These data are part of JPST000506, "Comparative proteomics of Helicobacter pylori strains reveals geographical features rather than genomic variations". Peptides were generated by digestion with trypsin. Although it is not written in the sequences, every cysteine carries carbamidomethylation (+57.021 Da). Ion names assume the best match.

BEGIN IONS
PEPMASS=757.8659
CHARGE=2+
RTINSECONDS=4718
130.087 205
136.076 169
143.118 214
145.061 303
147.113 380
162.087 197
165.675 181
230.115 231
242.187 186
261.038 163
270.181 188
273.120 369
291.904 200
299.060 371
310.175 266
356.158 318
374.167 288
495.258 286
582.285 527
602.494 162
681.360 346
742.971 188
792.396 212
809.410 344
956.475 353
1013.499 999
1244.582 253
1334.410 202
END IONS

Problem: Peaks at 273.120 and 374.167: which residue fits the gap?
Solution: The spacing of 101.047 matches threonine (T), whose residue mass is 101.048.

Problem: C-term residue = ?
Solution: K, lysine.

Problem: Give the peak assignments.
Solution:
- 147.113: y1
- 310.175: y2
- 495.258: y4
- 582.285: y5
- 681.360: y6
- 809.410: y7
- 956.475: y8
- 1013.499: y9
- 145.061: b2
- 273.120: b3
- 374.167: b4
- 130.087: y1-NH3
- 792.396: y7-NH3
- 356.158: b4-H2O
- 230.115: int(QT)
- 136.076: immonium Y

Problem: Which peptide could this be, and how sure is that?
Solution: SGQTQGFQVSGQYK
Match confidence: very strong

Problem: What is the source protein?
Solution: Outer membrane protein (HPATCC43504_00628, A0AAD1G3P7, Helicobacter pylori), residues 169 to 182; number of other genes with the same peptide: 21.

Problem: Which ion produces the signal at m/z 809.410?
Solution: The signal at m/z 809.410 corresponds to y7, namely the last 7 residues (QVSGQYK), charge 1+.

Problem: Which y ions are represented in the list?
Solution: y1, y2, y4, y5, y6, y7, y8 and y9.